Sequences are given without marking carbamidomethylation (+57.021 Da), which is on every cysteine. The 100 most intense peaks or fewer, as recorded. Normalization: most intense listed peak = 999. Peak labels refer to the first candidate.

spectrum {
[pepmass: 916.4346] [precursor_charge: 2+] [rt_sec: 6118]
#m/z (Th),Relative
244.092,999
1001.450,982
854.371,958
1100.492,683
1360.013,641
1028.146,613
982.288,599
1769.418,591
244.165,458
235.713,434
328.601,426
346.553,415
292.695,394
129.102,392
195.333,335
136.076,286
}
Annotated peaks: 854.371 = y7+ | 1001.450 = y8+ +F | 1100.492 = y9+ +V | 244.092 = b3+ +GAD | 129.102 = y1-H2O+
Call: GADFLDIVFGQFMDEK [highly likely, 90%]
Modifications: none | Elemental formula: C84H122N18O26S | Calculated monoisotopic mass: 1830.8498 Da | Error: +2.6 ppm | Bonds covered: 4 of 15 | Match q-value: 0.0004 | Neutral mass: 1830.855 Da | Residues the ladder does not order: G1-D3, F4-I7, G10-K16

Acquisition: Cleavage enzyme: trypsin. The experiment used HCD for fragmentation.